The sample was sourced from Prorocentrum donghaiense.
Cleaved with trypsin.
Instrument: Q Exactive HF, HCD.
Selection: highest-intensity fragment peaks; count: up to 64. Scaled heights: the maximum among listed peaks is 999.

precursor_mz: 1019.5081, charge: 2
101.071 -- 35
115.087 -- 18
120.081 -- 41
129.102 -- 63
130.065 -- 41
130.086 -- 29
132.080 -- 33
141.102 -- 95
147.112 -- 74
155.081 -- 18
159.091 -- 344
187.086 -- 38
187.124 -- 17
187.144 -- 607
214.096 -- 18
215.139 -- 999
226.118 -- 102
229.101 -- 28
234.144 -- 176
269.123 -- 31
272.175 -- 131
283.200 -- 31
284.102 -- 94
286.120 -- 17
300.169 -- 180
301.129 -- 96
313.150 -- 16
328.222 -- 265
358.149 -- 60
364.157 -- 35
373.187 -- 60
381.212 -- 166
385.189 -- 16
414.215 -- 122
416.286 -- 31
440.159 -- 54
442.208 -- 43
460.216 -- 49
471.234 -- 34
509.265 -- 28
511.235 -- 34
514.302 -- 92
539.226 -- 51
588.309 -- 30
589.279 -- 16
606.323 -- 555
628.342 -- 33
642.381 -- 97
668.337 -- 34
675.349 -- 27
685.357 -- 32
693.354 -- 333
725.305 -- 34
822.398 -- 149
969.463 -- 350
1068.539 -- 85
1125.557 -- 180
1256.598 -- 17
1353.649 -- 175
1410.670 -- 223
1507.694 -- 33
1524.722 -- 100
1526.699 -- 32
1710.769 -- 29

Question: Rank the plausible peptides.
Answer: TIIWNGPMGVFESPQFSK
ID confidence: 99%
Lower-ranked matches: none

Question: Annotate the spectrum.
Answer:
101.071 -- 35 immonium Q
115.087 -- 18 ?
120.081 -- 41 immonium F
129.102 -- 63 y1-H2O
130.065 -- 41 ?
130.086 -- 29 y1-NH3
132.080 -- 33 ?
141.102 -- 95 ?
147.112 -- 74 y1
155.081 -- 18 internal GP
159.091 -- 344 immonium W
187.086 -- 38 ?
187.124 -- 17 ?
187.144 -- 607 a2
214.096 -- 18 ?
215.139 -- 999 b2
226.118 -- 102 internal PQ
229.101 -- 28 internal PM
234.144 -- 176 y2
269.123 -- 31 internal NGP
272.175 -- 131 internal IW-CO
283.200 -- 31 ?
284.102 -- 94 ?
286.120 -- 17 internal GPM
300.169 -- 180 internal IW
301.129 -- 96 internal WN
313.150 -- 16 internal SPQ
328.222 -- 265 b3
358.149 -- 60 internal WNG
364.157 -- 35 ?
373.187 -- 60 internal PQF
381.212 -- 166 y3
385.189 -- 16 internal PMGV
414.215 -- 122 internal IWN
416.286 -- 31 ?
440.159 -- 54 ?
442.208 -- 43 ?
460.216 -- 49 internal SPQF
471.234 -- 34 internal IWNG
509.265 -- 28 y4
511.235 -- 34 ?
514.302 -- 92 b4
539.226 -- 51 ?
588.309 -- 30 y5-H2O
589.279 -- 16 ?
606.323 -- 555 y5
628.342 -- 33 b5
642.381 -- 97 ?
668.337 -- 34 b6-NH3
675.349 -- 27 y6-H2O
685.357 -- 32 ?
693.354 -- 333 y6
725.305 -- 34 ?
822.398 -- 149 y7
969.463 -- 350 y8
1068.539 -- 85 y9
1125.557 -- 180 y10
1256.598 -- 17 y11
1353.649 -- 175 y12
1410.670 -- 223 y13
1507.694 -- 33 y14-NH3
1524.722 -- 100 y14
1526.699 -- 32 ?
1710.769 -- 29 ?

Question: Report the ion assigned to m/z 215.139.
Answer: The m/z 215.139 peak is b2, meaning the first 2 residues (TI), charge 1+.